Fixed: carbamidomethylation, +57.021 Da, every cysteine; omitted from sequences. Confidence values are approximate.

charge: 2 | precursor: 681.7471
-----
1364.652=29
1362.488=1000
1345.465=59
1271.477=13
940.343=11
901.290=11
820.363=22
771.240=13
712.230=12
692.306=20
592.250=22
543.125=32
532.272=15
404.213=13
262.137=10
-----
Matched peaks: 592.250 is y4, 820.363 is y6 +ID, 543.125 is b4, 771.240 is b6 +ID, 940.343 is y7-NH3, 1362.488 is prec
Top hit: NCMDIDECQR with a sodium ion in place of a proton (+21.982 Da); the site is not settled
Certainty: 40%
Runners-up: none

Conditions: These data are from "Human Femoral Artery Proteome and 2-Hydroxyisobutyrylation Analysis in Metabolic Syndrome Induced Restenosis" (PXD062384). Species of origin: Homo sapiens. Digestion: trypsin. Note that the instrument was timsTOF Pro. Processing: isotope clusters collapsed and converted to charge 1; other peaks left as measured.